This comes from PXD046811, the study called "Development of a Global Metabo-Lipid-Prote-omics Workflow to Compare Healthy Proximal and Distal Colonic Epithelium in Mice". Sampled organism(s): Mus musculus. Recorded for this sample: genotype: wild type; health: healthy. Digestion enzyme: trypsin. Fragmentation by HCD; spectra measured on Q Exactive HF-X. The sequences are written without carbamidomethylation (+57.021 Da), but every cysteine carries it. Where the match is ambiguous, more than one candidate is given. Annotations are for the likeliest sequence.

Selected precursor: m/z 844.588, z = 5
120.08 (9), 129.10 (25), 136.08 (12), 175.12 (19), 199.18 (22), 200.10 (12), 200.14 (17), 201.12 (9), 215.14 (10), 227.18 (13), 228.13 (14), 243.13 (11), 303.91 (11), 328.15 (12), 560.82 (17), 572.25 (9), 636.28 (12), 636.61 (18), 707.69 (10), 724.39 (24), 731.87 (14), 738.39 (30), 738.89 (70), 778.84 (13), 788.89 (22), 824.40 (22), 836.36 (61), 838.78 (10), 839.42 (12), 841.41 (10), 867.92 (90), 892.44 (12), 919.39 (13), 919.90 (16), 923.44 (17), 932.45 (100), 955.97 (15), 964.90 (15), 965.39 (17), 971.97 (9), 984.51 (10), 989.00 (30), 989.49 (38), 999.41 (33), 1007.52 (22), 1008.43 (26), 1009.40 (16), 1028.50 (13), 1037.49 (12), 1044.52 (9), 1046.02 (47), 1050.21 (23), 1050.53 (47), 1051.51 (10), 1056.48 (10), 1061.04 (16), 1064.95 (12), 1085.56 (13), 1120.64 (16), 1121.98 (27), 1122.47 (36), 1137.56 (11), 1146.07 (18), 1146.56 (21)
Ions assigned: 136.08 is Imm-Y, 175.12 is y1, 199.18 is internal-LL-CO, 200.10 is b2, 200.14 is y3-NH3++, 201.12 is internal-SL, 215.14 is internal-IE-CO, 227.18 is internal-LL, 228.13 is internal-LN, 243.13 is internal-IE, 572.25 is internal-PCSLN, 731.87 is y11++, 778.84 is b13++, 788.89 is y12++, 824.40 is y13++, 836.36 is b14++, 867.92 is y14++, 923.44 is y15-H2O++, 932.45 is y15++, 964.90 is b16++, 989.00 is y16++, 999.41 is b17-H2O++, 1008.43 is b17++, 1037.49 is y17-NH3++, 1046.02 is y17++, 1064.95 is b18++, 1121.98 is b19++, 1137.56 is y19-NH3++, 1146.07 is y19++
Peptide candidates: {"AQSSCHDKLDWLDDPCSLNIESANYAEHWCSLLKR": "probable"}
PTMs: only the fixed ones | Molecular formula: C180H272N52O60S3 | Theoretical neutral mass: 4217.8993 Da | Matched intensity: 53% | From protein: Mucin-2 (Muc2, Q80Z19)